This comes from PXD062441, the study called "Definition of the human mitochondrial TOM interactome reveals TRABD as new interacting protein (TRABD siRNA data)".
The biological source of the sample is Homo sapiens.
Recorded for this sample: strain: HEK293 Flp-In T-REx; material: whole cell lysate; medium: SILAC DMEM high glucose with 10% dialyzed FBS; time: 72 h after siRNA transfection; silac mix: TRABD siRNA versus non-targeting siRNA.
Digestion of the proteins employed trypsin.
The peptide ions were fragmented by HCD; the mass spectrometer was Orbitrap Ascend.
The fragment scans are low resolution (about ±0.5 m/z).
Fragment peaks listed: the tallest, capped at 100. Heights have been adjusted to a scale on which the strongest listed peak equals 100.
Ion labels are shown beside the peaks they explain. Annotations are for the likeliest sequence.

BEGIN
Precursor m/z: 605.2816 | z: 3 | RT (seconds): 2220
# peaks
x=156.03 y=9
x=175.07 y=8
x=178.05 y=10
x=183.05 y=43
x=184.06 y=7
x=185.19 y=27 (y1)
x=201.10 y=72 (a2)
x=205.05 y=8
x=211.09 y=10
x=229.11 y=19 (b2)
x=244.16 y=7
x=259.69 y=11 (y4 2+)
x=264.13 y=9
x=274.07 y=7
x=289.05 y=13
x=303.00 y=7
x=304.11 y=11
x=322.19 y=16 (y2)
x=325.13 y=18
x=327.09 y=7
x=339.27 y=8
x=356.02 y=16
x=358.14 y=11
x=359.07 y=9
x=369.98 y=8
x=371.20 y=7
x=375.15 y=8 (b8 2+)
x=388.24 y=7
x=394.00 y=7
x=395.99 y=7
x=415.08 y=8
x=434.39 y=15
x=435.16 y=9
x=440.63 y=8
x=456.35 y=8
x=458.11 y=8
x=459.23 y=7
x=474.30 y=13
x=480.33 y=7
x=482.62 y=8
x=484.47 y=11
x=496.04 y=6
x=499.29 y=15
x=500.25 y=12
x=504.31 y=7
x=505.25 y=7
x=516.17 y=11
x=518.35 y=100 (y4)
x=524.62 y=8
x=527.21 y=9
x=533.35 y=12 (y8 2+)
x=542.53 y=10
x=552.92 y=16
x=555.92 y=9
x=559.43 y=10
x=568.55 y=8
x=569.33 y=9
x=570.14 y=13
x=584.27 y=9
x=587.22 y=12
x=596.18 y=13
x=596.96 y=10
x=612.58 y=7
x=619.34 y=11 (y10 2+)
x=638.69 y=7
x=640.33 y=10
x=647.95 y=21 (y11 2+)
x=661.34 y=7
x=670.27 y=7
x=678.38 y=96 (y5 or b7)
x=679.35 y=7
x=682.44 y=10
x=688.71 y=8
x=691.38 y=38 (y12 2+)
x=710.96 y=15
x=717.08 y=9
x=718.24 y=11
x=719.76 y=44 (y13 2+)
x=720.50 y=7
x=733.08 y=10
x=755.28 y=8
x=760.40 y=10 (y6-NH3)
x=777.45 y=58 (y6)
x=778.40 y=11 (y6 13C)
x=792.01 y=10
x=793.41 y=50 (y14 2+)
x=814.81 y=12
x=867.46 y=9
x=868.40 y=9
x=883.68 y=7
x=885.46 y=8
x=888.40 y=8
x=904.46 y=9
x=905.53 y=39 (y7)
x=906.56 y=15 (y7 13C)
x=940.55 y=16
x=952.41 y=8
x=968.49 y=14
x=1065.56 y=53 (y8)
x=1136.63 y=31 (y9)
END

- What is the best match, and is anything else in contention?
  EVFGSGTAC[Carbamidomethyl]QVC[Carbamidomethyl]PVHR[Label:13C(6)15N(4)], secure, 99%

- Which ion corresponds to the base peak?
  Ion y4 is the peak at m/z 518.35: the last 4 residues (PVHR), charge 1+.

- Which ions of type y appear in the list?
  y1, y2, y4, y6, y7, y8, y9, y10, y11, y12, y13 and y14.